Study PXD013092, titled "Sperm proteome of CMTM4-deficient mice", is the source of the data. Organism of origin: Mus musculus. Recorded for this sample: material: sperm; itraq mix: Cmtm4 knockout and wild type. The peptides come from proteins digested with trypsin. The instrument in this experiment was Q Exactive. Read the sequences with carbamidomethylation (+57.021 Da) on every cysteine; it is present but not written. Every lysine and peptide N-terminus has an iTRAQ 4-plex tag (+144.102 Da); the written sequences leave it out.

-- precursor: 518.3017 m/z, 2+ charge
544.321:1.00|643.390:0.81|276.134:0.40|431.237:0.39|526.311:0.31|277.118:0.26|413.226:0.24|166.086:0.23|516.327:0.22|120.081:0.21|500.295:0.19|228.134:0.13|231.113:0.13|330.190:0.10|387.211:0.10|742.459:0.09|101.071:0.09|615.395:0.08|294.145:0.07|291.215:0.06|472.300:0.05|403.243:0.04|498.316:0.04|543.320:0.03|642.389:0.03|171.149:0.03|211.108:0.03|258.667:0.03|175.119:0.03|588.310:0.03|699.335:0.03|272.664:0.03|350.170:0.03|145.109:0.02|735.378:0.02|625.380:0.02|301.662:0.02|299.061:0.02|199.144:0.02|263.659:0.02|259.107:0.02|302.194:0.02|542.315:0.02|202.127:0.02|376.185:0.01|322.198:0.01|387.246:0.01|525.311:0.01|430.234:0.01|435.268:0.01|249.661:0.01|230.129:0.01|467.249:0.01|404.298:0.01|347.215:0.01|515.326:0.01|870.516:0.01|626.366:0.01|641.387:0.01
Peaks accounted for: 166.086 (y1) | 294.145 (y2) | 330.190 (b2) | 431.237 (b3) | 544.321 (b4) | 643.390 (b5) | 742.459 (b6) | 870.516 (b7) | 276.134 (y2-H2O) | 277.118 (y2-NH3) | 376.185 (y3-NH3) | 413.226 (b3-H2O) | 526.311 (b4-H2O) | 625.380 (b5-H2O) | 626.366 (b5-NH3) | 302.194 (a2) | 403.243 (a3) | 516.327 (a4) | 615.395 (a5) | 171.149 (internal VV-CO) | 199.144 (internal VV) | 228.134 (internal VQ) | 101.071 (immonium Q) | 120.081 (immonium F) | 145.109 (tag ion)
Suggested sequence: GQTLVVQF, 99%
Modifications: only the fixed ones
Formula: C45[13C]3H78N11[15N]O13
Calculated monoisotopic mass: 1034.5882 Da
Error: +0.6 ppm
Share of listed intensity explained: 81%
Protein: Calreticulin (Calr, P14211)
Precursor neutral mass: 1034.589 Da
Cleavage: one end was not made by the enzyme
Residues whose order the peaks leave open: G1-Q2